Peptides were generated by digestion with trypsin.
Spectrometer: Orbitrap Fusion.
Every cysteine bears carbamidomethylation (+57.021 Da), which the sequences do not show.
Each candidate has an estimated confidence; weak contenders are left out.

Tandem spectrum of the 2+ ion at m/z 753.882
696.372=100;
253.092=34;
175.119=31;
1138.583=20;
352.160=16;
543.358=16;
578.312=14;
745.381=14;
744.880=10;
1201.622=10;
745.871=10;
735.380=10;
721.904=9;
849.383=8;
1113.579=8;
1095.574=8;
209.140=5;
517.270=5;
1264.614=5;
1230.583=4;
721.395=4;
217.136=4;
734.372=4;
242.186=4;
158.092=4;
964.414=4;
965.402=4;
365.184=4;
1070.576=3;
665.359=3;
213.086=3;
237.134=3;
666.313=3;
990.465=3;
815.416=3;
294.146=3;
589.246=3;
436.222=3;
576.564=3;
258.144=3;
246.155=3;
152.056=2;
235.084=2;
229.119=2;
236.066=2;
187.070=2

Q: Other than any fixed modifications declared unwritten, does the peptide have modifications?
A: None to report.

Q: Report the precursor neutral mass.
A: 1505.749 Da, which is the difference m/z − 1.00728 multiplied by 2.

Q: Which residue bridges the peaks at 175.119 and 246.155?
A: gap=71.036; residue=alanine (A); residue mass=71.037

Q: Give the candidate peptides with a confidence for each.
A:
1. DHVPERDDLIAAR | 90%

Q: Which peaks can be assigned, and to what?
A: 696.372 (y12^2), 253.092 (b2), 175.119 (y1), 1138.583 (y10-17), 352.160 (b3), 543.358 (y5), 578.312 (y10^2), 745.381 (prec-17^2), 744.880 (prec-18^2), 849.383 (b7), 209.140 (internal HV-28), 158.092 (y1-17), 964.414 (b8), 237.134 (internal HV), 246.155 (y2), 235.084 (b2-18), 229.119 (internal DL)

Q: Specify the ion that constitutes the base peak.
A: The m/z 696.372 peak is y12^2, meaning the last 12 residues (HVPERDDLIAAR), charge 2+.

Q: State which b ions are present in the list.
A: b2, b3, b7 and b8.